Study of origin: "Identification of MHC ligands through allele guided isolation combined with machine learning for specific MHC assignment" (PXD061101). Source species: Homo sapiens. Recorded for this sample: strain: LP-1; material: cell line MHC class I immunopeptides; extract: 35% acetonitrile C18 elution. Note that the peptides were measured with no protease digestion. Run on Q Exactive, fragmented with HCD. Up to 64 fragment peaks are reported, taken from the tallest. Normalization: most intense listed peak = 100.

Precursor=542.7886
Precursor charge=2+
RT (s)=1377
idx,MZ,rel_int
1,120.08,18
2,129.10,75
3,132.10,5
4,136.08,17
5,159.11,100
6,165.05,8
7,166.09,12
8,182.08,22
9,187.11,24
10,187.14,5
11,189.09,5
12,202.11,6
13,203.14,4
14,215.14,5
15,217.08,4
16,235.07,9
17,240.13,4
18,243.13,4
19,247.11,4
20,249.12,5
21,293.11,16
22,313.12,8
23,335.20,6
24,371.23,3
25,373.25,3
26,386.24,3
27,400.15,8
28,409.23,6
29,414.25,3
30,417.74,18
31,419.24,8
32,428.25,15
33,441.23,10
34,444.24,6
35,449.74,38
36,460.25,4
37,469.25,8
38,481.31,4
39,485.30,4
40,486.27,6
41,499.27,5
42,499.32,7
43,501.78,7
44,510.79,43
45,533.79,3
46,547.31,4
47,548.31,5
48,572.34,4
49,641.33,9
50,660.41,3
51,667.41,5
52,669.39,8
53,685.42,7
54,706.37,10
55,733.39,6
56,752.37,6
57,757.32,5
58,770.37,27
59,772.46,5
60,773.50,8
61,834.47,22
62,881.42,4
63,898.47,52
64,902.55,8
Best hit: SVKEKISM(ox)F
Estimated probability: 0.99
Monoisotopic mass: 1083.5634 Da; Matched intensity: 60%; From protein: CTP synthase 1 (CTPS1, P17812); Position in protein: 225-233; Residues whose order the peaks leave open: none
Ions assigned: a2 (159.11); y7 (898.47); parent-CH4SO 2+ (510.79); y7 2+ (449.74); y6 (770.37); b2 (187.11); y7-CH4SO (834.47); y7-CH4SO 2+ (417.74); imm F (120.08); y1 (166.09); y7-NH3 2+ (441.23); y6-CH4SO (706.37); internal SM(ox) (235.07); y5 (641.33); y2 (313.12); y3 (400.15); b6 (685.42); internal KEKI (499.32); y6-H2O (752.37); b4 (444.24); y2-CH4SO (249.12); b7 (772.46); y8 2+ (499.27); b6-H2O (667.41); b5 (572.34); b8 2+ (460.25); parent-H2O 2+ (533.79); internal KEK (386.24); internal EKI (371.23)